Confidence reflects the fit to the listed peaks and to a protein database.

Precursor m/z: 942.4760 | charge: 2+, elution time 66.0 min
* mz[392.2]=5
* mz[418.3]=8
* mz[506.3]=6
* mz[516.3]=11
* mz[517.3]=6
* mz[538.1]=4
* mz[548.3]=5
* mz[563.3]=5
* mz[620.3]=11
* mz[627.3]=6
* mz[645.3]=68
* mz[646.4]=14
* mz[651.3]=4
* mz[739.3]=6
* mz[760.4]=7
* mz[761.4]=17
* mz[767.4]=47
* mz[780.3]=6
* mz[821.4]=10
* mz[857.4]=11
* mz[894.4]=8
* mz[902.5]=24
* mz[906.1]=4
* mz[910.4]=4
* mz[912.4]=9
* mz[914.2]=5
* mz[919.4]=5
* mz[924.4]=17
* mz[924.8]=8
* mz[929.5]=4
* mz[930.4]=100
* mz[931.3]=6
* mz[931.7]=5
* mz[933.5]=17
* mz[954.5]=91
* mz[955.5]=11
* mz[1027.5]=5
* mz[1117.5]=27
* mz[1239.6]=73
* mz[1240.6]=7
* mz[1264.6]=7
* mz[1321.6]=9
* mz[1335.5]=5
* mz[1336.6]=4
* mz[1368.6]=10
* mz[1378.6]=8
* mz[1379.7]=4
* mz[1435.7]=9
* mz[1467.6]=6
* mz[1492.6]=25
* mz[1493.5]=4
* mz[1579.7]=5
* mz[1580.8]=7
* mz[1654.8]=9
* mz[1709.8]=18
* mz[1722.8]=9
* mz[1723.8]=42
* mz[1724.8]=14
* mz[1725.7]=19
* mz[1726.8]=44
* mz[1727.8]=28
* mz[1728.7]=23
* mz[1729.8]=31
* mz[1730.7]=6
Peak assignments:
ion	m/z
y4	516.3
y5 +E	645.3
y6 +D	760.4
y7 +P	857.4
y8 +P	954.5
y9 +Y	1117.5
y10 +F	1264.6
y11 +G	1321.6
y12 +G	1378.6
y13 +G	1435.7
y14 +G	1492.6
b1 +(+304.21)-S	392.2
b3 +GG	506.3
b4 +G	563.3
b5 +G	620.3
b6 +F	767.4
b7 +Y	930.4
b8 +P	1027.5
b10 +PD	1239.6
b11 +E	1368.6
b12 +V	1467.6
b13 +I	1580.8
b14 +E	1709.8
y5-H2O	627.3
b7-H2O	912.4
a6	739.3
a7	902.5
precursor-H2O++	933.5
y5 M+1	646.4
b7 M+1	931.3
y8 M+1	955.5
b10 M+1	1240.6
y12 M+1	1379.7
y14 M+1	1493.5
Peptide call: (+304.21)-SGGGGFYPPDEVIER [0.99]
Share of listed intensity explained: 65%; Bond coverage: 14 of 14; Protein match: Zinc carboxypeptidase (KY5_5133c, A0A291QEK4); Position in protein: 399-413; Residues the ladder does not order: none

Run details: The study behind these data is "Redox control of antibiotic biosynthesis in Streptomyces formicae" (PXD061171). organism=Streptomyces formicae. Recorded for this sample: material: whole-cell biomass; medium: SFM agar; time: 5 days growth. Digest: trypsin. Spectra from Orbitrap Eclipse, fragmentation method CID. Fragments were measured at unit resolution, so match them within 0.5 m/z.